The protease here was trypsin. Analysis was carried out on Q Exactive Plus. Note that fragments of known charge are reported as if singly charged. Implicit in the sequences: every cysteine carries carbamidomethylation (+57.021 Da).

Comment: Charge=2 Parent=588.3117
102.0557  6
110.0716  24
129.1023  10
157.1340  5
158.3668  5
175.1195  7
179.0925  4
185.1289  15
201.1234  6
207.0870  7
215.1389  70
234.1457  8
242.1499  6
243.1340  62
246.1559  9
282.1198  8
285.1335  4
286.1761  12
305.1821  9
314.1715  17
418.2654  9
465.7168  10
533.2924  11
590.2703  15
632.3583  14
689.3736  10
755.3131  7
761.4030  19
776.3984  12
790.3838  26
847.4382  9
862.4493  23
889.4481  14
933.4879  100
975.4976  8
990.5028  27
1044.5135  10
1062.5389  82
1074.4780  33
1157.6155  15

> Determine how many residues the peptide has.
Residues: 11.

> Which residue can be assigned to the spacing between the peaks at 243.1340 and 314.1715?
Delta = 71.0375; match: alanine (A) (residue mass 71.0371).

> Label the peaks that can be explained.
mz,ion
234.1457,y2
305.1821,y3
418.2654,y4
533.2924,y5
632.3583,y6
761.4030,y7
862.4493,y8
933.4879,y9
1062.5389,y10
243.1340,b2
314.1715,b3
129.1023,y1-H2O
1044.5135,y10-H2O
215.1389,a2
286.1761,a3
157.1340,int IA-CO
185.1289,int IA
102.0557,immonium E

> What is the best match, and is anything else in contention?
IEATEVDIASK, 0.99

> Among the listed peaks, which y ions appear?
y2, y3, y4, y5, y6, y7, y8, y9 and y10.

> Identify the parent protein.
Uncharacterized protein YhiI (yhiI, P37626), residues 43 to 53.

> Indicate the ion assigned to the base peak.
It is y9 at m/z 933.4879: the last 9 residues (ATEVDIASK), charge 1+.

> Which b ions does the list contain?
b2 and b3.